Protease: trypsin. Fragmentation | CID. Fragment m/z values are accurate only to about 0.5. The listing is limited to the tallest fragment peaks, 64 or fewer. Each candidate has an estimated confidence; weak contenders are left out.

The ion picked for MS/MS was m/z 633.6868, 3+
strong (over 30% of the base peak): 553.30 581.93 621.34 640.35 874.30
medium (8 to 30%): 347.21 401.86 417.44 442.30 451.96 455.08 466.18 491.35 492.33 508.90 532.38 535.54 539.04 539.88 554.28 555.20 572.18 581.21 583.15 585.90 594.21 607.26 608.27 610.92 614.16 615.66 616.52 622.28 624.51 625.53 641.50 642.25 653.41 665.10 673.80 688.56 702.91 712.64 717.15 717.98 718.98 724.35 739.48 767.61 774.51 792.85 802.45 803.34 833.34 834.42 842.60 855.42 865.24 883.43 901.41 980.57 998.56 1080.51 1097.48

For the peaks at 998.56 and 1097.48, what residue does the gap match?
The separation is 98.92, consistent with valine (V) at residue mass 99.07.

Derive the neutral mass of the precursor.
(m/z − 1.00728) × 3 = 1898.039 Da.

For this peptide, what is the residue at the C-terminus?
The residue is lysine (K).

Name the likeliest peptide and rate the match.
GGK(+6.02)PEEVVVDGSVSSTVLK(+6.02), confident

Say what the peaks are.
466.18 y4, 553.30 y5, 640.35 y6, 739.48 y7, 883.43 y9, 998.56 y10, 1097.48 y11, 802.45 b8, 401.86 b8++, 901.41 b9, 508.90 b10++, 673.80 b14++, 874.30 b18++, 347.21 y3-H2O, 621.34 b13-H2O++, 442.30 y9++ or b9-H2O++, 554.28 y5 13C, 641.50 y6 13C, 803.34 b8 13C

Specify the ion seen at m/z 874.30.
For m/z 874.30, the assignment is b18++: the first 18 residues (GGKPEEVVVDGSVSSTVL), charge 2+.